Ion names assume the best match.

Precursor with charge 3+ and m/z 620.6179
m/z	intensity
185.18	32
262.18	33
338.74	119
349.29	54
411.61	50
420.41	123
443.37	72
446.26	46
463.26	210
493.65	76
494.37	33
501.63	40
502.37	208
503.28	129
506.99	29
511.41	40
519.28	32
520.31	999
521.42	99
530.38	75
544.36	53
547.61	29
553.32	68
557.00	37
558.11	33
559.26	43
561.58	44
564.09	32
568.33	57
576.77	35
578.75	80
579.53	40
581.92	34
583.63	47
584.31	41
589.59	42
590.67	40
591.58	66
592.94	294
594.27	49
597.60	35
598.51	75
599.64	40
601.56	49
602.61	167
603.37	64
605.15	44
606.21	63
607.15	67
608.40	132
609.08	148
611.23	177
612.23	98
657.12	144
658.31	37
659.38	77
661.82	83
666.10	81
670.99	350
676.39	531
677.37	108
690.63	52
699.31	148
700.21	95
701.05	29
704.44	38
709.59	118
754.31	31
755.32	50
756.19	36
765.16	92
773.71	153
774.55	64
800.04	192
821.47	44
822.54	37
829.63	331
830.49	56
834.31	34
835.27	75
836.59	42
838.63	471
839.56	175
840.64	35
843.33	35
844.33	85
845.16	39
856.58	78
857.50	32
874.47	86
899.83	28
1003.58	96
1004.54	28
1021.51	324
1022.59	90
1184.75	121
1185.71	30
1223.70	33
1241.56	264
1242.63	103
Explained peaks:
| m/z | ion |
|---|---|
| 262.18 | y2+ |
| 349.29 | y3+ |
| 463.26 | y4+ |
| 520.31 | y5+ |
| 676.39 | y7+ |
| 338.74 | y7++ |
| 420.41 | y8++ |
| 544.36 | y10++ |
| 608.40 | y12++ |
| 666.10 | y13++ |
| 709.59 | y14++ |
| 773.71 | y15++ |
| 838.63 | y16++ |
| 185.18 | b2+ |
| 443.37 | b4+ |
| 530.38 | b5+ |
| 874.47 | b9+ |
| 1021.51 | b10+ |
| 592.94 | b11++ |
| 1241.56 | b12+ |
| 670.99 | b13++ |
| 699.31 | b14++ |
| 800.04 | b16++ |
| 446.26 | y4-NH3+ |
| 659.38 | y7-NH3+ |
| 821.47 | y8-H2O+ |
| 829.63 | y16-H2O++ |
| 661.82 | b13-H2O++ |
| 521.42 | y5+ M+1 |
| 677.37 | y7+ M+1 |
| 1022.59 | b10+ M+1 |
| 1242.63 | b12+ M+1 |
Putative IDs:
1. AIEESN[Deamidated]GATFYGVGNSSR (95%)
PTMs: deamidation on N6
Formula: C78H118N22O31
Calculated monoisotopic mass: 1858.8333 Da
Mass error: -0.8 ppm
Matched intensity: 58%
From protein: ABC-type glycerol-3-phosphate transport system, substrate-binding protein (SAMN02745229_03482, A0A1M6DAI9)
Residues: 82-99
Precursor neutral mass: 1858.832 Da

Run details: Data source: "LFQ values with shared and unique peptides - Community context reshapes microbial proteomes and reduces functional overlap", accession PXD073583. Experimental condition: medium: YCFA medium. Digested with trypsin. Ions fragmented via CID. Expect fragment mass errors of up to 0.5 m/z.